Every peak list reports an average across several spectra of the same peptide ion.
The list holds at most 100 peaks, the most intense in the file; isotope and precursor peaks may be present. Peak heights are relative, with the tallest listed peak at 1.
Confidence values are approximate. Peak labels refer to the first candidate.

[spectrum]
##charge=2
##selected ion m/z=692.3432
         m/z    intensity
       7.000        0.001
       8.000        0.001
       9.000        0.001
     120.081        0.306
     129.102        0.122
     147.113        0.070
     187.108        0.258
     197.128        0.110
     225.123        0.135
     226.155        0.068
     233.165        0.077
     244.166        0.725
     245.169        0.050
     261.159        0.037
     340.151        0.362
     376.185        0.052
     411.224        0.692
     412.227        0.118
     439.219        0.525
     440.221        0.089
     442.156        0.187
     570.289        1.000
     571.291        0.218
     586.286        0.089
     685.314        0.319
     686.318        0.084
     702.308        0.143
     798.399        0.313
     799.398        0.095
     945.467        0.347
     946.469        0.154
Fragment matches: 147.11: y1 +K, 244.17: y2 +P, 570.29: y5 +PND, 685.31: y6 +D, 798.40: y7 +L, 945.47: y8 +F, 225.12: b2 +Q(pyro)L, 340.15: b3 +D, 439.22: b4 +V, 586.29: b5 +F, 129.10: y1-H2O, 226.16: y2-H2O, 197.13: a2, 411.22: a4, 233.17: internal FL-CO, 261.16: internal FL, 376.19: internal FLD, 442.16: internal DPND, 120.08: F immonium, 245.17: y2 isotope, 412.23: a4 isotope, 440.22: b4 isotope, 571.29: y5 isotope, 686.32: y6 isotope, 799.40: y7 isotope, 946.47: y8 isotope
Assignment: Q(pyro)LDVFLDPNDPK
Confidence: near certain, 99%
Mods: cyclisation to pyroglutamate on Q1 | Calculated mass: 1382.6718 Da | Bonds covered: 8 of 11 | Species: Escherichia coli | Order not shown by the fragments: Q1-L2, P8-D10

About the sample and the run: The specimen is from Escherichia coli. Spectra were acquired by HCD fragmentation.